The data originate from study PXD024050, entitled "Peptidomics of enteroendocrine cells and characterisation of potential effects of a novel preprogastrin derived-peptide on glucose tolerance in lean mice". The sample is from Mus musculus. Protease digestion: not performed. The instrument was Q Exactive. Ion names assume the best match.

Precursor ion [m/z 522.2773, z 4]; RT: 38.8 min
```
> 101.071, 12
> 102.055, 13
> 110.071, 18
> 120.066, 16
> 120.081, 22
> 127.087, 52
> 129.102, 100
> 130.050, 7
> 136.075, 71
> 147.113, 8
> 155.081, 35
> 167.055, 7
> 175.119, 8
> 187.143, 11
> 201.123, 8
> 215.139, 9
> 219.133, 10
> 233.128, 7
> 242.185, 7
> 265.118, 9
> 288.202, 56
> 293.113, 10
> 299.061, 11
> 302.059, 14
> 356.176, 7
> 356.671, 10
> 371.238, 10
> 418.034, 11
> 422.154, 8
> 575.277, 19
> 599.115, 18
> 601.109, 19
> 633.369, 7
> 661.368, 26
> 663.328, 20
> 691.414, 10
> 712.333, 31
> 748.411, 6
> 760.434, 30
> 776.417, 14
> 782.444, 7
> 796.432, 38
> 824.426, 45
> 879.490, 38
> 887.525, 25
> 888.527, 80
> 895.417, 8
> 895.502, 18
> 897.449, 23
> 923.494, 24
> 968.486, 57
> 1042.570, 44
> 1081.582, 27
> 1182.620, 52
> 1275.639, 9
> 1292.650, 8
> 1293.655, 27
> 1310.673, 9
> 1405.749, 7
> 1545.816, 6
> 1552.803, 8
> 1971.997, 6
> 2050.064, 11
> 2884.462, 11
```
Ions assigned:
m/z 101.07: Imm-Q
m/z 102.06: Imm-E
m/z 110.07: Imm-H
m/z 136.08: Imm-Y
m/z 175.12: y1
m/z 242.19: b2
m/z 288.20: y2
m/z 356.67: y6++
m/z 422.15: int(YEE)
m/z 575.28: y5
m/z 663.33: b5
m/z 712.33: y6
m/z 776.42: b6
m/z 897.45: y8
m/z 968.49: y9
m/z 1182.62: y11
m/z 1293.66: y12-NH3
m/z 1310.67: y12
m/z 1405.75: y13-H2O
m/z 1552.80: y14
Sequence: IKYEELQTLAGKHGDDLR, 99%
Modified residues: none | Precursor error: -2.6 ppm | Cleavages seen: 11 of 17 | Protein match: Keratin, type II cytoskeletal 8 (Krt8, P11679) | Residues: 290-307 | Stretches of unproven order: I1-K2, Y3-E4, T8-L9, G11-K12, G14-D16